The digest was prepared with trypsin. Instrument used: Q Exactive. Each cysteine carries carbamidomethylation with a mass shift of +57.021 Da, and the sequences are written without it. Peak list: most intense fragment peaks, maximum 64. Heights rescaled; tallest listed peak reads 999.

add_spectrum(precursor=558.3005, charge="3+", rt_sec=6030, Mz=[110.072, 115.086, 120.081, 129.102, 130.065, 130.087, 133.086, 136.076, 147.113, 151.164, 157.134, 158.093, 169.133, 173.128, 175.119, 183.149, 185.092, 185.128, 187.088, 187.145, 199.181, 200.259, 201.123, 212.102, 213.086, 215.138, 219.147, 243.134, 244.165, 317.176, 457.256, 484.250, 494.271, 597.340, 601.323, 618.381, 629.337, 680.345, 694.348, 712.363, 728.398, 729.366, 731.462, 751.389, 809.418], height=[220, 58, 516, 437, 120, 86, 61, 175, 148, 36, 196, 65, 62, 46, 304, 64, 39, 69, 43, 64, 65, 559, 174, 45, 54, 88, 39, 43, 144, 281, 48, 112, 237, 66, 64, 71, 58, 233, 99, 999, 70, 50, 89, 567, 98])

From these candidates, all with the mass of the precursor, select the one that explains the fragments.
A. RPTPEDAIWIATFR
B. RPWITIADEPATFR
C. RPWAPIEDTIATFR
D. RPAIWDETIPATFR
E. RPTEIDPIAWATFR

Option: E; peptide: RPTEIDPIAWATFR.

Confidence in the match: 0.99
Annotated peaks:
F immonium 120.081
internal-IA-28 157.134
y1-17 158.093
y1 175.119
internal-DP-28 185.092
internal-IA 185.128
internal-DP 213.086
internal-EI-28 215.138
internal-EI 243.134
b4 484.250
y4 494.271
b5 597.340
y5 680.345
b6-18 694.348
b6 712.363
y6 751.389
b7 809.418